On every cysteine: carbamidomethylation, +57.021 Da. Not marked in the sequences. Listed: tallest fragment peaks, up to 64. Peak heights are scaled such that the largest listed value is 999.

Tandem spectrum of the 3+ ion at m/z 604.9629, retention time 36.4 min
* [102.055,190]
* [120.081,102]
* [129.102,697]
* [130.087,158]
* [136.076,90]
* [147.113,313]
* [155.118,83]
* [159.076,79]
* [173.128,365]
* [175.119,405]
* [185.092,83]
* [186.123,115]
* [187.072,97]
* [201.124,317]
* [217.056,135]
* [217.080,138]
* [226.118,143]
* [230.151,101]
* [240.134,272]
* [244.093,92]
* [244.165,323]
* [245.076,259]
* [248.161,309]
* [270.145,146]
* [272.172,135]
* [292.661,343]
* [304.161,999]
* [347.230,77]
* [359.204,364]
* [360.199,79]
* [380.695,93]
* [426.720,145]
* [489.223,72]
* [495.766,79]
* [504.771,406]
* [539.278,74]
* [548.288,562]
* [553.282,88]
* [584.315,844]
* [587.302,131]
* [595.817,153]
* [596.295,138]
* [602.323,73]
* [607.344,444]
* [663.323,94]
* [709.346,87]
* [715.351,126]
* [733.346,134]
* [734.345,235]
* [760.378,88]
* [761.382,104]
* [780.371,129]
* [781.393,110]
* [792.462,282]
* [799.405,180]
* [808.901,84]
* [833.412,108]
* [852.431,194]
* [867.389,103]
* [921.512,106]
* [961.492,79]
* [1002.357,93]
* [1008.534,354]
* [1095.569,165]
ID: EKPLSASDGEGGTPQPSR, 0.60
Neutral mass: 1811.867 Da
Assignments:
* 102.055 = a(1)
* 175.119 = y(1)
* 230.151 = a(2)
* 240.134 = b(2)-H2O
* 244.093 = int. GEG
* 292.661 = y(5)(2+)
* 359.204 = y(3)
* 584.315 = y(5)
* 781.393 = y(8)-H2O
* 799.405 = y(8)
* 833.412 = y(17)-H2O(2+)

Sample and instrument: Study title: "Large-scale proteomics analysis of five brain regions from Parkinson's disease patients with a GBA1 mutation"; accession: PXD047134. Biological source: Homo sapiens. Cleaved with trypsin. How were the spectra acquired? On Q Exactive HF, using HCD.